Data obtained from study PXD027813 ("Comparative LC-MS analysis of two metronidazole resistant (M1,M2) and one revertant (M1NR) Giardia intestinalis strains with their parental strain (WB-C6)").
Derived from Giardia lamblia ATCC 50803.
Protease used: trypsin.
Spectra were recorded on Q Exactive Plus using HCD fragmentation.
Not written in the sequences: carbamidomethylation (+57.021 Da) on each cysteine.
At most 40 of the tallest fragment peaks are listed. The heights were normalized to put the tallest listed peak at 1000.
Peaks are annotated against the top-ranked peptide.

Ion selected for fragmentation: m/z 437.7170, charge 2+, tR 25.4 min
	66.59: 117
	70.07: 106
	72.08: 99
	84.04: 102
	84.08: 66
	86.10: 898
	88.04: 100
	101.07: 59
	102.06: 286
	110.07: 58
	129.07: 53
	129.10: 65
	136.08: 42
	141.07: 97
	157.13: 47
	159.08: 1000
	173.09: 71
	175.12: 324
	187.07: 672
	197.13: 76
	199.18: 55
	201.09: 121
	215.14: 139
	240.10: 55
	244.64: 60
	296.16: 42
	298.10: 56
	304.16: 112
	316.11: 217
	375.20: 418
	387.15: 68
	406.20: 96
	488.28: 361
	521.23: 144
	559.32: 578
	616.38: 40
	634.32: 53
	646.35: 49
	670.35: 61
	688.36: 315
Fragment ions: 84.04 immonium E-H2O; 86.10 immonium L/I; 88.04 a1; 102.06 immonium E; 159.08 a2; 173.09 AE-CO internal; 175.12 y1; 187.07 b2; 201.09 AE internal; 244.64 y4^2; 298.10 b3-H2O; 304.16 y2; 316.11 b3; 375.20 y3; 387.15 b4; 488.28 y4; 559.32 y5; 670.35 y6-H2O; 688.36 y6
Sequence: DAEALAER
Estimated confidence: 0.99
Formula: C35H59N11O15 | Mass error: +0.3 ppm | Explained intensity: 79% | Bond coverage: 6 of 7 | Protein match: Axoneme-associated protein GASP-180 (GL50803_0013475, A0A644F9I4) | Species: Giardia intestinalis | Observed mass: 873.419 Da | Order not fixed by the main ion series: D1-A2